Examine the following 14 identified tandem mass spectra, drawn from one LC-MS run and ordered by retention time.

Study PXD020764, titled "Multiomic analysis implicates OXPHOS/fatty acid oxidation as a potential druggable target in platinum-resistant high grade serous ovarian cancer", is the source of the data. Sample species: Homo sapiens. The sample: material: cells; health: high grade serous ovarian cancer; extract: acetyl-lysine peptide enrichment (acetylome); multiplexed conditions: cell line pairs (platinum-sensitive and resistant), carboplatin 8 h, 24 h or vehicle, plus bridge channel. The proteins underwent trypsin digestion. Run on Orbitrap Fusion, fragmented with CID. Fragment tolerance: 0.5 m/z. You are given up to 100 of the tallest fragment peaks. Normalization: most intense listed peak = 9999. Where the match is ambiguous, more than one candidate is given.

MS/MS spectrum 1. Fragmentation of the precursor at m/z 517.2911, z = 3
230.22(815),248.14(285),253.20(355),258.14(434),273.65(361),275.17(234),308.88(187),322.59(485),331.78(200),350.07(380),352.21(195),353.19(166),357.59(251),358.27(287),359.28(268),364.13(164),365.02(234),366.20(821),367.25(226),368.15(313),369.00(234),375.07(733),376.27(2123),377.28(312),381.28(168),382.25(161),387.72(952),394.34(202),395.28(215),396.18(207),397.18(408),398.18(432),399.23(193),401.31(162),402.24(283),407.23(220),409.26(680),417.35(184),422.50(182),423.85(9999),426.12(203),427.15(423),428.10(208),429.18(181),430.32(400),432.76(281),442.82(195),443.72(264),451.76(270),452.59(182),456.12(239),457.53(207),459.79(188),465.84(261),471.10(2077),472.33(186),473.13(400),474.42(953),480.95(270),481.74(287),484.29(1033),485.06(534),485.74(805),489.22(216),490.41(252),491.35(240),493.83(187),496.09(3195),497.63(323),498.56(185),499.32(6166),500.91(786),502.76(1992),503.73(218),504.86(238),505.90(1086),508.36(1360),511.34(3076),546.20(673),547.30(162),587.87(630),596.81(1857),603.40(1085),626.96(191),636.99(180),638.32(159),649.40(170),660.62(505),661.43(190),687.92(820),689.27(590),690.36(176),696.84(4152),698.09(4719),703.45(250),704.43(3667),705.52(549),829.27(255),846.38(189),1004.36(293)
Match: (+229.16)-ERESDTGK(+42.01)K(+229.16)
Chance of being right: 0.99
Intensity explained: 35%
Peak assignments: 366.20 [b4 2+]; 376.27 [y1]; 377.28 [y1 M+1]; 423.85 [b5 2+]; 474.42 [b6 2+]; 502.76 [b7 2+]; 511.34 [precursor-H2O 3+]; 596.81 [y8 2+]; 603.40 [y3]; 704.43 [y4]; 705.52 [y4 M+1]; 1004.36 [b7]

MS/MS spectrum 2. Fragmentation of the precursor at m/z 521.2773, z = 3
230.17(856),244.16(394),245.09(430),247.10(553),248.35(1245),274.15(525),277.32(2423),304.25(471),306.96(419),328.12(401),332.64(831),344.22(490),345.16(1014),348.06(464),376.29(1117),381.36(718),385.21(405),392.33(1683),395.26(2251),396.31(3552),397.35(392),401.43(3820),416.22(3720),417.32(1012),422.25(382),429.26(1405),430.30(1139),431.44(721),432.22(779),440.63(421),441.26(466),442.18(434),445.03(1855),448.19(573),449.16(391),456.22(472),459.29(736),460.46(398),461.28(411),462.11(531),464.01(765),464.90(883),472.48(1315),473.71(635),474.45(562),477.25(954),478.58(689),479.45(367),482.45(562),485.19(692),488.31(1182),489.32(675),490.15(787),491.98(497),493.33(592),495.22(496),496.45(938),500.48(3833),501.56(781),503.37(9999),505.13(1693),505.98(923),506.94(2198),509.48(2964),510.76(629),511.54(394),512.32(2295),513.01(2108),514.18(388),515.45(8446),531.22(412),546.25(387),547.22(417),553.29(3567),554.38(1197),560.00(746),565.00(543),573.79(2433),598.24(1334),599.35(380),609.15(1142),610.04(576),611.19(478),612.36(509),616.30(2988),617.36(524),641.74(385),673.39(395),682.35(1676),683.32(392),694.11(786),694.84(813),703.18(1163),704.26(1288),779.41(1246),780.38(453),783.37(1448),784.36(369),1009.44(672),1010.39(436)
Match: (+229.16)-DAVTYTEHAK(+42.01)R
Chance of being right: 0.99
Intensity explained: 29%
Peak assignments: 277.32 [y4 2+]; 332.64 [y5-H2O 2+]; 345.16 [y2 or b1]; 392.33 [y6 2+]; 416.22 [y3 or b2]; 464.90 [y7-H2O 2+]; 496.45 [b7-H2O 2+]; 505.13 [b7 2+]; 553.29 [y4]; 554.38 [y4 M+1]; 573.79 [y9 2+ or b8 2+]; 598.24 [b4-H2O]; 599.35 [b4-H2O M+1]; 609.15 [y10 2+ or b9 2+]; 616.30 [b4]; 617.36 [b4 M+1]; 682.35 [y5]; 683.32 [y5 M+1]; 694.84 [b10 2+]; 779.41 [b5]; 780.38 [b5 M+1]; 783.37 [y6]; 784.36 [y6 M+1]; 1009.44 [b7]; 1010.39 [b7 M+1]

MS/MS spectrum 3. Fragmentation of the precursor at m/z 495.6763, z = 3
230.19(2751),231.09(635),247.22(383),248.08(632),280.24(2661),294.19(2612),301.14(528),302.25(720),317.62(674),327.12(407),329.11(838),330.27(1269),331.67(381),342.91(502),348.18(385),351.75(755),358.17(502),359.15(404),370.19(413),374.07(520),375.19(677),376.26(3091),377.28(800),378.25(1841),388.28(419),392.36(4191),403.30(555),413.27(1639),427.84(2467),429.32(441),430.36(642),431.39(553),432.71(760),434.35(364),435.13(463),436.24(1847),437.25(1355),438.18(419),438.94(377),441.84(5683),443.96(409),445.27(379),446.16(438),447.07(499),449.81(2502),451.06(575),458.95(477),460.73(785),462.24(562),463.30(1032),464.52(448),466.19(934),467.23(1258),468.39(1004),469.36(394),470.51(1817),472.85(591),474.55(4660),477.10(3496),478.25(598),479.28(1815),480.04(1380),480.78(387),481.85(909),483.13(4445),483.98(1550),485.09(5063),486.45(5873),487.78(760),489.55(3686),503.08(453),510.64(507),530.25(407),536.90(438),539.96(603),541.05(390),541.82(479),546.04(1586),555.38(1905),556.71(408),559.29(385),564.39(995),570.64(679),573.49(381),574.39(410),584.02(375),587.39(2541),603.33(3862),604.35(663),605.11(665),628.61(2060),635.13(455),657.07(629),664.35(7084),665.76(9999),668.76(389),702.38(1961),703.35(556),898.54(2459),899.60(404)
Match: (+229.16)-K(+229.16)PVVGK(+42.01)K(+229.16)
Chance of being right: 0.99
Intensity explained: 28%
Peak assignments: 294.19 [b1 2+]; 376.26 [y1]; 377.28 [y1 M+1]; 392.36 [b3 2+]; 441.84 [b4 2+]; 449.81 [y6 2+]; 470.51 [b5 2+]; 489.55 [precursor-H2O 3+]; 555.38 [b6 2+]; 587.39 [b1]; 603.33 [y3]; 604.35 [y3 M+1]; 702.38 [y4]; 703.35 [y4 M+1]; 898.54 [y6]; 899.60 [y6 M+1]

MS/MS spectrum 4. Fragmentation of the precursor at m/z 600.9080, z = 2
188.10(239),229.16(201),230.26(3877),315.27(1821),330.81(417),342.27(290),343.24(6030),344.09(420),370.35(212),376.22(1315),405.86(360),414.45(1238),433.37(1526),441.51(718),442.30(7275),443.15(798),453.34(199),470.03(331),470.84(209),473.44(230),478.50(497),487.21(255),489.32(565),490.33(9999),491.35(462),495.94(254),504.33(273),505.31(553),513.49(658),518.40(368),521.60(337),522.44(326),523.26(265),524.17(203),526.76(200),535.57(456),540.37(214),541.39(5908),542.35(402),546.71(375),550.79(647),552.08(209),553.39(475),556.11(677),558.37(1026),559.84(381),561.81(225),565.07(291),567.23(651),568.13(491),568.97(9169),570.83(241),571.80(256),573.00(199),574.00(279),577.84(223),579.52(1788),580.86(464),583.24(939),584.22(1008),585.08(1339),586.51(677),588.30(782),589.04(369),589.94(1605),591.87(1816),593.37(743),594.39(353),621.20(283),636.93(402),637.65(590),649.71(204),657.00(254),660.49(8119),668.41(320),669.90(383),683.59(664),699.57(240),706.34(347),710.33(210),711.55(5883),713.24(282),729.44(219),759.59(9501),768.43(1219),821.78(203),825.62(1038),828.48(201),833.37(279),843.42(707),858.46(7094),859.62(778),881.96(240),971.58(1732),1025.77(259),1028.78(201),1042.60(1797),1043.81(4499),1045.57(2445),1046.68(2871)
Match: (+229.16)-LVVK(+42.01)GGK(+229.16)
Chance of being right: 0.99
Intensity explained: 56%
Peak assignments: 315.27 [a1]; 343.24 [b1]; 376.22 [y1]; 414.45 [a2]; 433.37 [y2]; 442.30 [b2]; 443.15 [b2 M+1]; 490.33 [y3]; 491.35 [y3 M+1]; 513.49 [a3]; 541.39 [b3]; 542.35 [b3 M+1]; 591.87 [precursor-H2O 2+]; 660.49 [y4]; 711.55 [b4]; 759.59 [y5]; 768.43 [b5]; 825.62 [b6]; 858.46 [y6]; 859.62 [y6 M+1]

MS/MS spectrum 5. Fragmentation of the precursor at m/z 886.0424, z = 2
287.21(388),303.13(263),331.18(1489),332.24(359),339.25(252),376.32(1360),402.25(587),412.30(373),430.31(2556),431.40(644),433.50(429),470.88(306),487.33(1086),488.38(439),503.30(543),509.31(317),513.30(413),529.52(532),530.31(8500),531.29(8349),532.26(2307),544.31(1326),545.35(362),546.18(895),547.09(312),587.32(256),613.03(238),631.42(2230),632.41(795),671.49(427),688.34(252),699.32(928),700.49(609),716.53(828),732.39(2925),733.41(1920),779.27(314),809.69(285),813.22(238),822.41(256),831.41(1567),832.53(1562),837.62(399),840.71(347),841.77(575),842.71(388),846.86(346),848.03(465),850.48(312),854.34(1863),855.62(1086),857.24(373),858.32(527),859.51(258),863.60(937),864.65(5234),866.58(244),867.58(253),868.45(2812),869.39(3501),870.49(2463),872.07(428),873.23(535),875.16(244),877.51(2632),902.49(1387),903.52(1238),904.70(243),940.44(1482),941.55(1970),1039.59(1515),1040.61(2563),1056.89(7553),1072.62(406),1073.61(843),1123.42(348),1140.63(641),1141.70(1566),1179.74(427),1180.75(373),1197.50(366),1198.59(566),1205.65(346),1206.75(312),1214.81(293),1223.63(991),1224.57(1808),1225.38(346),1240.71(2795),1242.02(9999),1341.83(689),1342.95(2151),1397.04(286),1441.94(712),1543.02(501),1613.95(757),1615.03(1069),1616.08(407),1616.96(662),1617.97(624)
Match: (+229.16)-TVTPAK(+42.01)AVTTPGK(+229.16)
Chance of being right: 0.99
Intensity explained: 33%
Peak assignments: 303.13 [a1]; 331.18 [b1]; 376.32 [y1]; 402.25 [a2]; 412.30 [b2-H2O]; 430.31 [b2]; 431.40 [b2 M+1]; 503.30 [a3]; 530.31 [y3]; 631.42 [y4]; 632.41 [y4 M+1]; 699.32 [b5]; 732.39 [y5]; 831.41 [y6]; 869.39 [b6]; 870.49 [b6 M+1]; 902.49 [y7]; 940.44 [b7]; 1039.59 [b8]; 1072.62 [y8]; 1140.63 [b9]; 1223.63 [b10-H2O or y10-NH3]; 1240.71 [y10]; 1341.83 [y11]

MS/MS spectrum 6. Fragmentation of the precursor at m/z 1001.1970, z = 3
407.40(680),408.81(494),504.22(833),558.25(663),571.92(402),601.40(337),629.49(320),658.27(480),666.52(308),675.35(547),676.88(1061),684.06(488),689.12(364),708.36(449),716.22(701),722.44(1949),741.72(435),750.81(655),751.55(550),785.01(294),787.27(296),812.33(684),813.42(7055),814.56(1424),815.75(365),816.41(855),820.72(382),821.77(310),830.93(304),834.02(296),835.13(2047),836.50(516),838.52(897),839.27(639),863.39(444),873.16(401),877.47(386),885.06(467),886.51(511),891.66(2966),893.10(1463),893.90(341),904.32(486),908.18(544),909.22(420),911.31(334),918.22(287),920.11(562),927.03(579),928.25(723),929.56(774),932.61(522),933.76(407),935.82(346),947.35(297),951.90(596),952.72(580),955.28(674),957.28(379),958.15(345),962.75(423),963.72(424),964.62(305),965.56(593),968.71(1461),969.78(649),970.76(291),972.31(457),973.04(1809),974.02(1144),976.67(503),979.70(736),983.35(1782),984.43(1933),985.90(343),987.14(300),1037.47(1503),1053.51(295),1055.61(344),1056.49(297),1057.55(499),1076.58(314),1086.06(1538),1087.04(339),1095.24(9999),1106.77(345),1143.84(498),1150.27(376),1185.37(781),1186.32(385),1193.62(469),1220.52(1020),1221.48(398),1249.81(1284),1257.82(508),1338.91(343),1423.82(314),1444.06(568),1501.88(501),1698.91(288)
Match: (+229.16)-K(+229.16)NDK(+42.01)EAAGEGPALYEDPPDQK(+229.16)
Chance of being right: 0.99
Intensity explained: 45%
Peak assignments: 504.22 [y2]; 722.44 [b9 2+]; 750.81 [b10 2+]; 813.42 [y5]; 814.56 [y5 M+1]; 816.41 [b3]; 835.13 [b12 2+]; 891.66 [b13 2+]; 973.04 [b14 2+]; 1037.47 [b15 2+]; 1057.55 [y7]; 1086.06 [b16-H2O 2+]; 1095.24 [b16 2+]; 1220.52 [y8]; 1221.48 [y8 M+1]; 1249.81 [b19 2+]

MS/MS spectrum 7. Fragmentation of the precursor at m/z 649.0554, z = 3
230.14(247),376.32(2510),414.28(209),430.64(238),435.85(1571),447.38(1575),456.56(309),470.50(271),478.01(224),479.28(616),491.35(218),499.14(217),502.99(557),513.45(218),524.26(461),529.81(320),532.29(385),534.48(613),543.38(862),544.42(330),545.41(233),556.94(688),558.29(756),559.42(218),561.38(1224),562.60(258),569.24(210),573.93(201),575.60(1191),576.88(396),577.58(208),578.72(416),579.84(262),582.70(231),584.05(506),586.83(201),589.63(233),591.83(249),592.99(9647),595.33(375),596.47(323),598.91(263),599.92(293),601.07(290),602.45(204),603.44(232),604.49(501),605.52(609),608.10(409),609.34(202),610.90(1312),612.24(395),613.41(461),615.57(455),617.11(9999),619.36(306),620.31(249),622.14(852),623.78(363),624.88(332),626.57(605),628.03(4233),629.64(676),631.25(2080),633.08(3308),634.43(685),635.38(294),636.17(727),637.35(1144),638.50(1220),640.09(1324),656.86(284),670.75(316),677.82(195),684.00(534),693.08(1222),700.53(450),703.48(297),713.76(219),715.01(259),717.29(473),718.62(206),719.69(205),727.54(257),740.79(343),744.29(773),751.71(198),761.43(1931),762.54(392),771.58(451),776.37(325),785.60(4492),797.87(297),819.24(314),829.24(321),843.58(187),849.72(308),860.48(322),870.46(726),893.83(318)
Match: (+229.16)-SIGAAAK(+42.01)SQVISNAK(+229.16)
Chance of being right: 0.99
Intensity explained: 34%
Peak assignments: 376.32 [y1]; 435.85 [b7 2+]; 447.38 [y2]; 543.38 [b9 2+ or y3-H2O]; 558.29 [b4]; 559.42 [b4 M+1]; 561.38 [y3]; 592.99 [b10 2+]; 693.08 [b12 2+]; 761.43 [y5]; 762.54 [y5 M+1]; 785.60 [b14 2+]; 860.48 [y6]; 870.46 [b7]

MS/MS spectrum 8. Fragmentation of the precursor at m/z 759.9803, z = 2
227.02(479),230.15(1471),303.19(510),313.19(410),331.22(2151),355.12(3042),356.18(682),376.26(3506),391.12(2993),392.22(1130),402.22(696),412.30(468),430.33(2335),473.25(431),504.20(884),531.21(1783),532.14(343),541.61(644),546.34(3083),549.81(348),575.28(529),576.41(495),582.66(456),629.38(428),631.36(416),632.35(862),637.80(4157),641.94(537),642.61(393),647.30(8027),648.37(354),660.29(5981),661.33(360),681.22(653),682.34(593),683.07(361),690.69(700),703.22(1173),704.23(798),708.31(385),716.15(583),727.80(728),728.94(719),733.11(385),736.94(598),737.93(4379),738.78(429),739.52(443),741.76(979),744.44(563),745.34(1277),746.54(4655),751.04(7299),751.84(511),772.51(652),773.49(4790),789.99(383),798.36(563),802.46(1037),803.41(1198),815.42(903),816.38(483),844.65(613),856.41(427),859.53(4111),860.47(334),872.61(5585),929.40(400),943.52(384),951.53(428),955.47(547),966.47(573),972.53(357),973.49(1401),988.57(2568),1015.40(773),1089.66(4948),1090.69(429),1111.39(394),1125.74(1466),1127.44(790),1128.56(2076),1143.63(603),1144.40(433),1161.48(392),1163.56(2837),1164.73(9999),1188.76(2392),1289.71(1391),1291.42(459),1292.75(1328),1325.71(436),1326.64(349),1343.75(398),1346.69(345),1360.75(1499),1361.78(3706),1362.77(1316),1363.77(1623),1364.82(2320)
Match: (+229.16)-TVTELVTK(+42.01)K(+229.16)
Chance of being right: 0.99
Intensity explained: 48%
Peak assignments: 303.19 [a1]; 331.22 [b1]; 376.26 [y1]; 402.22 [a2]; 412.30 [b2-H2O]; 430.33 [b2 or y5 2+]; 531.21 [b3]; 532.14 [b3 M+1]; 546.34 [y2]; 629.38 [y3-H2O]; 632.35 [a4]; 647.30 [y3]; 648.37 [y3 M+1]; 660.29 [b4]; 661.33 [b4 M+1]; 746.54 [y4]; 751.04 [precursor-H2O 2+]; 773.49 [b5]; 859.53 [y5]; 860.47 [y5 M+1]; 872.61 [b6]; 955.47 [b7-H2O]; 973.49 [b7]; 988.57 [y6]; 1089.66 [y7]; 1090.69 [y7 M+1]; 1125.74 [b8-H2O]; 1143.63 [b8]; 1188.76 [y8]

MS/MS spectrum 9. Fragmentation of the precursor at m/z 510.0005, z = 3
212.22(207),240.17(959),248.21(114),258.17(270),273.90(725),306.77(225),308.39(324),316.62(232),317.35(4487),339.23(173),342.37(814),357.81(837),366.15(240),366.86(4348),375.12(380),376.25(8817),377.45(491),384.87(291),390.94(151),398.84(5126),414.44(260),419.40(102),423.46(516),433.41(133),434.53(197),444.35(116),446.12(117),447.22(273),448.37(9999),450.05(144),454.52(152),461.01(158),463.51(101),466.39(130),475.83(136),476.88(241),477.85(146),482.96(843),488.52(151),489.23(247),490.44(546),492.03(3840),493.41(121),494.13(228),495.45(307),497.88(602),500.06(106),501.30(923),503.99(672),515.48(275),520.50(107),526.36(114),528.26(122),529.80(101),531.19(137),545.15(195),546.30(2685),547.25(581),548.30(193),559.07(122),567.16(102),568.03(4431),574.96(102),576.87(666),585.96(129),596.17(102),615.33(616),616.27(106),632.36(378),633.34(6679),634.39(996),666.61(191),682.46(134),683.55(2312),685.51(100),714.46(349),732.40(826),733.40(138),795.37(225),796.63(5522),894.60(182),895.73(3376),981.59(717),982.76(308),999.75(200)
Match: (+229.16)-TIAPALVSK(+42.01)K(+229.16)
Chance of being right: 0.99
Intensity explained: 81%
Peak assignments: 317.35 [y3 2+]; 342.37 [b5 2+]; 366.86 [y4 2+]; 376.25 [y1]; 398.84 [b6 2+]; 423.46 [y5 2+]; 448.37 [b7 2+]; 482.96 [b8-H2O 2+]; 492.03 [b8 2+]; 515.48 [b3]; 546.30 [y2]; 547.25 [y2 M+1]; 568.03 [b9-H2O 2+]; 576.87 [b9 2+]; 615.33 [y3-H2O]; 616.27 [y3-H2O M+1]; 633.34 [y3]; 634.39 [y3 M+1]; 683.55 [b5]; 714.46 [y4-H2O]; 732.40 [y4]; 733.40 [y4 M+1]; 796.63 [b6]; 895.73 [b7]

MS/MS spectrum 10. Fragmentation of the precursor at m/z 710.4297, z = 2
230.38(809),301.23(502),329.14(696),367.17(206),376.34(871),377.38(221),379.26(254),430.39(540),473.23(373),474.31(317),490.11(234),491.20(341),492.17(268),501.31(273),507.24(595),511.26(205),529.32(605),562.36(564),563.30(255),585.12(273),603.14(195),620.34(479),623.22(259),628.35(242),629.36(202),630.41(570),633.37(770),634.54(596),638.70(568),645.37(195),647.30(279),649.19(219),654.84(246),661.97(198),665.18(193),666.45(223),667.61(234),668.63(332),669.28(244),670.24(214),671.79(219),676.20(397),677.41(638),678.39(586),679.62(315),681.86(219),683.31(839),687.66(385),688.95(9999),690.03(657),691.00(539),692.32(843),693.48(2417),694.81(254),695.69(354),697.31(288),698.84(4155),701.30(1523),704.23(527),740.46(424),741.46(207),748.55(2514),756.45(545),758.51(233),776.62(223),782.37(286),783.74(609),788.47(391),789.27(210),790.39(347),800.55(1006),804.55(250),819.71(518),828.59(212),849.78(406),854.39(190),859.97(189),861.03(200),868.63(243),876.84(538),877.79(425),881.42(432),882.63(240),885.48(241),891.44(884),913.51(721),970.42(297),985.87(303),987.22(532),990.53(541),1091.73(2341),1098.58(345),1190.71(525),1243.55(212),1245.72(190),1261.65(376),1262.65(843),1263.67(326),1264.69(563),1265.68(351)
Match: (+229.16)-VTVTK(+42.01)LGQFR
Chance of being right: 0.99
Intensity explained: 21%
Peak assignments: 301.23 [a1]; 329.14 [b1]; 430.39 [b2]; 501.31 [a3]; 507.24 [y4]; 511.26 [b3-H2O]; 529.32 [b3]; 620.34 [y5]; 630.41 [b4]; 701.30 [precursor-H2O 2+]; 782.37 [b5-H2O]; 790.39 [y6]; 800.55 [b5]; 891.44 [y7]; 913.51 [b6]; 990.53 [y8]; 1091.73 [y9]; 1098.58 [b8]; 1245.72 [b9]

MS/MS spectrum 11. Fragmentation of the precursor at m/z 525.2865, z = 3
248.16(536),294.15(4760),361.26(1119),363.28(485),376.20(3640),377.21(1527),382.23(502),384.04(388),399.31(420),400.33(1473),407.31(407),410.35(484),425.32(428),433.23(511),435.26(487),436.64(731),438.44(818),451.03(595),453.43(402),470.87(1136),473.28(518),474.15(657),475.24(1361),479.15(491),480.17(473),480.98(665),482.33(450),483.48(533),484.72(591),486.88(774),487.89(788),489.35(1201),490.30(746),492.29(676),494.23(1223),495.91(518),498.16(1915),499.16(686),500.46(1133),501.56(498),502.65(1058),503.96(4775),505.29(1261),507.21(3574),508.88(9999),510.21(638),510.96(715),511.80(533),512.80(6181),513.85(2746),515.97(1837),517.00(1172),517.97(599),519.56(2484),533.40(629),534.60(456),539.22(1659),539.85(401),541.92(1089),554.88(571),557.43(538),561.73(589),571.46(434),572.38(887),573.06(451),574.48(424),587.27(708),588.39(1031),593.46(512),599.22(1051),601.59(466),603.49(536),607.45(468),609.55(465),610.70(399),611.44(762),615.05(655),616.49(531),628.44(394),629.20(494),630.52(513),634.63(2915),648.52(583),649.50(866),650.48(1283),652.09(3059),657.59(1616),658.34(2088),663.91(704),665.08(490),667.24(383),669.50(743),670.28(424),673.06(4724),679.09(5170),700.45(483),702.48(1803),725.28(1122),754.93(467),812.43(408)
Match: (+229.16)-STGLNFNLHWR
Chance of being right: 0.90
Intensity explained: 12%
Peak assignments: 361.26 [y2]; 475.24 [b3]; 494.23 [y7 2+]; 498.16 [y3]; 499.16 [y3 M+1]; 519.56 [precursor-H2O 3+]; 539.22 [b8 2+]; 588.39 [b4]; 702.48 [b5]; 725.28 [y5]

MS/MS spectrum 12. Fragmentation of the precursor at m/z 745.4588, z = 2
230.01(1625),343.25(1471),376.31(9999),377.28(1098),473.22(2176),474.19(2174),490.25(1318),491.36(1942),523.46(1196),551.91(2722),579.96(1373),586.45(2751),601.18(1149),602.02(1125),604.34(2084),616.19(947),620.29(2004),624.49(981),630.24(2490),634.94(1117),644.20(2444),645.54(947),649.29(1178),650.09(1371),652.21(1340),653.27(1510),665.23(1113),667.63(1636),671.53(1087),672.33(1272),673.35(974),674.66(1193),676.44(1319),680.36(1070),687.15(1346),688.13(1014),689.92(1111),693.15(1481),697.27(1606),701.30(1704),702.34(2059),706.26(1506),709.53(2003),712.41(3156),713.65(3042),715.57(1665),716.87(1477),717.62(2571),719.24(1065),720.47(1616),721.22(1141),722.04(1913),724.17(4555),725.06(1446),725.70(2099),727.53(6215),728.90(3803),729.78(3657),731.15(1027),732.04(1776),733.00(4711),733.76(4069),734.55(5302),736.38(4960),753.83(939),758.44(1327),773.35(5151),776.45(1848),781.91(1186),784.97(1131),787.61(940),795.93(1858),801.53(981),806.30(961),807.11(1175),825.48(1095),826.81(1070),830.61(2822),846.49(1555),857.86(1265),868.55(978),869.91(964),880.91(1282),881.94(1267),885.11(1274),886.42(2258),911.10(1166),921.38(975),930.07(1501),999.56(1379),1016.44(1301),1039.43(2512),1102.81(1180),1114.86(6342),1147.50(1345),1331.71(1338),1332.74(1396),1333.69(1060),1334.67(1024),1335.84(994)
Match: (+229.16)-LMK(+42.01)EILDK(+229.16)
Chance of being right: 0.99
Intensity explained: 21%
Peak assignments: 343.25 [b1]; 376.31 [y1]; 377.28 [y1 M+1]; 473.22 [y2-H2O]; 491.36 [y2]; 604.34 [y3]; 644.20 [b3]; 736.38 [precursor-H2O 2+]; 773.35 [b4]; 846.49 [y5]; 868.55 [b5-H2O]; 886.42 [b5]; 999.56 [b6]; 1016.44 [y6]; 1147.50 [y7]

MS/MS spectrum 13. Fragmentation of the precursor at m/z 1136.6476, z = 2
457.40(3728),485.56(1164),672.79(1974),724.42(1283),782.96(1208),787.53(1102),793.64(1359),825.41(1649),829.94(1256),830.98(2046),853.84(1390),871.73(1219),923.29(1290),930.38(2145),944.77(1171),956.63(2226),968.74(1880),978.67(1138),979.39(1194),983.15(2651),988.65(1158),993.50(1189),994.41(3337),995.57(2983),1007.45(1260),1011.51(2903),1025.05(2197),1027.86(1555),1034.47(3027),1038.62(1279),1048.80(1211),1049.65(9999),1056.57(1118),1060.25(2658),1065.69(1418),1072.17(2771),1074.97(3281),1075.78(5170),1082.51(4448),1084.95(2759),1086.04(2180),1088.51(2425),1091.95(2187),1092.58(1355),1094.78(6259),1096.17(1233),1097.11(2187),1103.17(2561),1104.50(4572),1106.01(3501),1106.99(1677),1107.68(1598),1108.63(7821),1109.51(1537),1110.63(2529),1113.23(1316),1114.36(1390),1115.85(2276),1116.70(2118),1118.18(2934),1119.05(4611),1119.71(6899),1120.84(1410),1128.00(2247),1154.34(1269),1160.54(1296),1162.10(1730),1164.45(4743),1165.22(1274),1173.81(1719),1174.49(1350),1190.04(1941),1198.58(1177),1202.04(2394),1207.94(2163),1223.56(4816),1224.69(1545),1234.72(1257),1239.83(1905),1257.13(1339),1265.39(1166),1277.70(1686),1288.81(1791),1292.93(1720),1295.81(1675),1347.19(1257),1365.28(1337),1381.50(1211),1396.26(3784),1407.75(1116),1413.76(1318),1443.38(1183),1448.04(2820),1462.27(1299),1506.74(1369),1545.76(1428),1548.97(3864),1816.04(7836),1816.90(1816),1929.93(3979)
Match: (+229.16)-LNPK(+42.01)TGLIDYNQLALTAR
Chance of being right: 0.90
Intensity explained: 25%
Peak assignments: 457.40 [b2]; 724.42 [b4]; 825.41 [b5]; 978.67 [b7-NH3]; 1049.65 [y9]; 1108.63 [b8]; 1109.51 [b8 M+1]; 1164.45 [y10]; 1223.56 [b9]; 1224.69 [b9 M+1]; 1277.70 [y11]; 1548.97 [y14]; 1816.04 [y16]; 1816.90 [y16 M+1]; 1929.93 [y17]

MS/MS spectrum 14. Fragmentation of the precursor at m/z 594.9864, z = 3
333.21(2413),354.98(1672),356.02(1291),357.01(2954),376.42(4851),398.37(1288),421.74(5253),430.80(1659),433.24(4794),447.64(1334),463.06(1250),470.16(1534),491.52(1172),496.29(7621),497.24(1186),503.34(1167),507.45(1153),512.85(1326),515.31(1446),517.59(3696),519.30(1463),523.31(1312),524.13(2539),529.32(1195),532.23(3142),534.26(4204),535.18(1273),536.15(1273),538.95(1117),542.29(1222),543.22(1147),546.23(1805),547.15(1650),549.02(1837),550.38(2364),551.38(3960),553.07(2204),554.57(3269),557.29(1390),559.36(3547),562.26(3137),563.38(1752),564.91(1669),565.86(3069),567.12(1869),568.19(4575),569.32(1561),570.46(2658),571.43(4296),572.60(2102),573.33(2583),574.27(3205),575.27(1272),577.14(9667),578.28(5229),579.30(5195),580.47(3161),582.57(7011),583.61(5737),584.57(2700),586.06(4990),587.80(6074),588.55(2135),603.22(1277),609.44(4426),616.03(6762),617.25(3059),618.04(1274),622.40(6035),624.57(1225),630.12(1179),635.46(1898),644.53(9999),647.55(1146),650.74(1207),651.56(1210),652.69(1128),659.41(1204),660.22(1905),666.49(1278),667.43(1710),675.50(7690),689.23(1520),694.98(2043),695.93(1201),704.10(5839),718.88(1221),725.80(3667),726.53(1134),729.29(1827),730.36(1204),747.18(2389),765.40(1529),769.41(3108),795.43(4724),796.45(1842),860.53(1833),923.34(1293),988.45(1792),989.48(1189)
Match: (+229.16)-EMGLSLQWLYSAR
Chance of being right: 0.90
Intensity explained: 21%
Peak assignments: 333.21 [y3]; 398.37 [y6 2+]; 430.80 [b6 2+]; 496.29 [y4]; 497.24 [y4 M+1]; 529.32 [b3-H2O]; 562.26 [y9 2+]; 587.80 [b8 2+]; 609.44 [y5]; 644.53 [b9 2+]; 647.55 [y11 2+]; 725.80 [b10 2+]; 769.41 [b11 2+]; 795.43 [y6]; 796.45 [y6 M+1]; 860.53 [b6]; 988.45 [b7]; 989.48 [b7 M+1]